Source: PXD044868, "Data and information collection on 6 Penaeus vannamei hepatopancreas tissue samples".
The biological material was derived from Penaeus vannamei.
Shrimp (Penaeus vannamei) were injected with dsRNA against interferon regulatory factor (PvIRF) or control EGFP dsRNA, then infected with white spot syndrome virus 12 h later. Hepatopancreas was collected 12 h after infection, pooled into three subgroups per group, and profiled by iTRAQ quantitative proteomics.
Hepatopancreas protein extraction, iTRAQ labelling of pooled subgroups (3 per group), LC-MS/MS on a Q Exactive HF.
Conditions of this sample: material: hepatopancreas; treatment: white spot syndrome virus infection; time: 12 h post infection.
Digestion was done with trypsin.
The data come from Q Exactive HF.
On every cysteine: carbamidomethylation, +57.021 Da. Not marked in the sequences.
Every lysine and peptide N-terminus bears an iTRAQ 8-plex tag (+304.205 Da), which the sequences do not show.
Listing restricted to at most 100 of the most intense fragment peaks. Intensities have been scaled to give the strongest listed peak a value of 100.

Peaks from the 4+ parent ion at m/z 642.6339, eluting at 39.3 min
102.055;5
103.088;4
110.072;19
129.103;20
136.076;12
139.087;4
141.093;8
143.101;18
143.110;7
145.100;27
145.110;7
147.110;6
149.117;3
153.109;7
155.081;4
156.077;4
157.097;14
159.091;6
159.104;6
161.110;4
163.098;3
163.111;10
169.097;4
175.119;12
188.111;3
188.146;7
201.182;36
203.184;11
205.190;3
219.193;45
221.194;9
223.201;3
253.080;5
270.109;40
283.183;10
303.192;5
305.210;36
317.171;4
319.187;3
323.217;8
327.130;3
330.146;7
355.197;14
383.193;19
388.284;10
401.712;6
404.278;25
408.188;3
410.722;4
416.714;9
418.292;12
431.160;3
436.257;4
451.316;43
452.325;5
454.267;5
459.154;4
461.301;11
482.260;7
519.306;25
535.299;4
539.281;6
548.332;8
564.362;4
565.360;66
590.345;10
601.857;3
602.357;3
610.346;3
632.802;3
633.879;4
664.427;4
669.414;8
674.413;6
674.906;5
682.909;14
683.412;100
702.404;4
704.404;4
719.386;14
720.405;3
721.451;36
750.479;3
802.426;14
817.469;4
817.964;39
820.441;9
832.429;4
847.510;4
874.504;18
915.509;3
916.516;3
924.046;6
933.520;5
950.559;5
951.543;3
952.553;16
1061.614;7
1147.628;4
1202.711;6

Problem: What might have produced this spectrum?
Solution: VDAETLKPGDLVGVNK
Confidence: 0.99
Also possible: none

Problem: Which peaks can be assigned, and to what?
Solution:
* 451.316 = y1
* 565.360 = y2
* 283.183 = y2++
* 664.427 = y3
* 721.451 = y4
* 1202.711 = y9
* 601.857 = y9++
* 404.278 = b1
* 519.306 = b2
* 590.345 = b3
* 719.386 = b4
* 820.441 = b5
* 933.520 = b6
* 683.412 = b7++
* 817.964 = b10++
* 874.504 = b11++
* 924.046 = b12++
* 952.553 = b13++
* 548.332 = y2-NH3
* 802.426 = b5-H2O
* 915.509 = b6-H2O
* 674.413 = b7-H2O++
* 674.906 = b7-NH3++
* 129.103 = int. VG-CO
* 155.081 = int. PG
* 157.097 = int. VG
* 270.109 = int. PGD
* 383.193 = int. PGDL
* 482.260 = int. PGDLV
* 539.281 = int. PGDLVG
* 702.404 = int. KPGD
* 102.055 = immonium E
* 305.210 = intact tag
* 602.357 = y9++ isotope
* 916.516 = b6-H2O isotope

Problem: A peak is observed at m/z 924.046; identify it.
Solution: Identity of m/z 924.046: b12++ - the first 12 residues (VDAETLKPGDLV), charge 2+.

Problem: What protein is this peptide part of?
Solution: AAA+ ATPase domain-containing protein (C7M84_010972, A0A3R7PLW6), residues 128 to 143 (shared; other genes: 1).